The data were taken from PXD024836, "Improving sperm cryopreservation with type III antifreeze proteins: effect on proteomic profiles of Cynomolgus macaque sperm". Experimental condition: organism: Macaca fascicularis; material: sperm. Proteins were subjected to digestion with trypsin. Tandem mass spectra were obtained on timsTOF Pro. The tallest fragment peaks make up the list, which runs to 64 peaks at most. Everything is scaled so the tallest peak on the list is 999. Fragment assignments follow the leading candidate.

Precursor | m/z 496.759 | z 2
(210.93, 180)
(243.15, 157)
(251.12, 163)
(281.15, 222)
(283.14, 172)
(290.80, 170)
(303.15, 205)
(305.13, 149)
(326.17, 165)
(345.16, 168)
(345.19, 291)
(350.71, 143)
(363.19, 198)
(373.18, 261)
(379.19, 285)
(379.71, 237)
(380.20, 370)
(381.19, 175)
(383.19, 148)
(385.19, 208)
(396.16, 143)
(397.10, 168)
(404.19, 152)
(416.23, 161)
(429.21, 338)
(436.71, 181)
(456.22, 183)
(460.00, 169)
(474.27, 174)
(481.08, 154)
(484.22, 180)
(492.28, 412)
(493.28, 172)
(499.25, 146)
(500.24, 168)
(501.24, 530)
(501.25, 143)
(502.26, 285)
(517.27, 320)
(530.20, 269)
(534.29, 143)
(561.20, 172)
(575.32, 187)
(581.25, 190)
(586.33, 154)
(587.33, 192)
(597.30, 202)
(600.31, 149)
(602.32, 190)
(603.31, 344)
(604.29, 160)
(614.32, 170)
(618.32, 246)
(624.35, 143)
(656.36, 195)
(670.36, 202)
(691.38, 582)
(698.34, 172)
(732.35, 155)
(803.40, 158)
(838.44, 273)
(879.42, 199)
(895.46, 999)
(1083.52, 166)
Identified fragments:
y4+: 492.28
y6+ +AQ: 691.38
y7+ +F: 838.44
y8+ +G: 895.46
b4+: 373.18
b5+ +Q: 501.24
b6+ +L: 614.32
y4-H2O+: 474.27
y5-H2O+: 602.32
y5-NH3+: 603.31
b5-NH3+: 484.22
b6-NH3+: 597.30
b7-NH3+: 698.34
a4+: 345.19
a6+: 586.33
internal GFAQ: 404.19
Matches: {"PGFAQLTMK": 0.99}
Matched intensity: 36%
Bond coverage: 6 of 8
Observed mass: 991.503 Da
Specificity: one end was not made by the enzyme